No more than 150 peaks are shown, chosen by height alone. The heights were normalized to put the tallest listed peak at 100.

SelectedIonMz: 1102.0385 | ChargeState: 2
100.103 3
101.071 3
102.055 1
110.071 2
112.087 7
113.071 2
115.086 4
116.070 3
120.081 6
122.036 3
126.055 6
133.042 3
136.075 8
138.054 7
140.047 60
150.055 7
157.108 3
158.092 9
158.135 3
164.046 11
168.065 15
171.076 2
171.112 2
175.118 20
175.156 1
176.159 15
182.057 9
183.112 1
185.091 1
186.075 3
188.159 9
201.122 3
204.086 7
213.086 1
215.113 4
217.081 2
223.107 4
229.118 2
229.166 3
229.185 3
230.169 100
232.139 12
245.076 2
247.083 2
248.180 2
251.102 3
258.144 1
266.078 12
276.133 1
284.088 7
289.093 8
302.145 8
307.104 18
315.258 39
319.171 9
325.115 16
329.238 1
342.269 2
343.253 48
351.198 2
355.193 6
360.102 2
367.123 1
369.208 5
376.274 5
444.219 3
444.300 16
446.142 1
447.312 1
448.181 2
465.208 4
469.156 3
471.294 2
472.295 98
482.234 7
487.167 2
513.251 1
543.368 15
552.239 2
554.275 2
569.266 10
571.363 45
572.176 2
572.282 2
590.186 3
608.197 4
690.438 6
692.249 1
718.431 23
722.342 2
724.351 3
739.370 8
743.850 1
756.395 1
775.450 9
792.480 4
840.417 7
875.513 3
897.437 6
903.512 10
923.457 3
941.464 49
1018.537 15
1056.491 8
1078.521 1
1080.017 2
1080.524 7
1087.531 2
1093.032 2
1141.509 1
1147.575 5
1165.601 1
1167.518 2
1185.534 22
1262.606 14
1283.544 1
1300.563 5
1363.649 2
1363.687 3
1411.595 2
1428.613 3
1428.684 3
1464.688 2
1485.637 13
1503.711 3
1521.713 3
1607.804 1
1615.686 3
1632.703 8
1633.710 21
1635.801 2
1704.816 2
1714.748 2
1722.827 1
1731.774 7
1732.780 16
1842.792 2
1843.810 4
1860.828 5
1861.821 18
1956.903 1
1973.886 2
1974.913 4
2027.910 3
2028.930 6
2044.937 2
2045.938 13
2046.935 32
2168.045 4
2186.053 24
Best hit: (+229.16)-IEVFGQDEDTTGLSYSGR
Certainty: 99%
Mods: a TMT 6/10/11-plex tag on the N-terminus
Formula: C92[13C]4H148N23[15N]O35
Calculated monoisotopic mass: 2202.0643 Da
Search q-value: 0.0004
Protein: Calcium-transporting ATPase (NEMVEDRAFT_v1g160437, A7RM93)
Residues: 642-659
Observed mass: 2202.062 Da
Labelled peaks: y1 at 175.12 | y2 at 232.14 | y3 at 319.17 | y4 at 482.23 | y5 at 569.27 | y7 at 739.37 | y8 at 840.42 | y9 at 941.46 | y10 at 1056.49 | y11 at 1185.53 | y12 at 1300.56 | y13 at 1428.61 | y14 at 1485.64 | y15 at 1632.70 | y16 at 1731.77 | y17 at 1860.83 | b1 at 343.25 | b2 at 472.30 | b3 at 571.36 | b4 at 718.43 | b5 at 775.45 | b6 at 903.51 | b7 at 1018.54 | b8 at 1147.58 | b9 at 1262.61 | b10 at 1363.65 | b11 at 1464.69 | b12 at 1521.71 | y1-H2O at 157.11 | y1-NH3 at 158.09 | y2-NH3 at 215.11 | y3-NH3 at 302.15 | y4-NH3 at 465.21 | y5-NH3 at 552.24 | y7-NH3 at 722.34 | y9-H2O at 923.46 | y11-H2O at 1167.52 | y12-NH3 at 1283.54 | y13-NH3 at 1411.60 | y15-NH3 at 1615.69 | y16-NH3 at 1714.75 | y17-H2O at 1842.79 | b12-H2O at 1503.71 | b14-NH3 at 1704.82 | a1 at 315.26 | a2 at 444.30 | a3 at 543.37 | a4 at 690.44 | a6 at 875.51 | parent-H2O^2+ at 1093.03 | int. GL at 171.11 | int. LS-H2O at 183.11 | int. LS at 201.12 | int. DT at 217.08 | int. SY-CO at 223.11 | int. EV at 229.12 | int. DE at 245.08 | int. SY at 251.10 | int. GLS at 258.14 | int. DED at 360.10 | int. FGQD at 448.18 | imm Q at 101.07 | imm E at 102.06 | imm R-NH3 at 112.09 | imm F at 120.08 | imm Y at 136.08 | intact tag at 230.17

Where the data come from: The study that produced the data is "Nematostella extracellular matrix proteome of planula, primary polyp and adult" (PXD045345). Sample: Nematostella vectensis. Conditions of this sample: material: decellularized mesoglea (extracellular matrix). Protease for the digest: trypsin. The spectra were recorded on Q Exactive.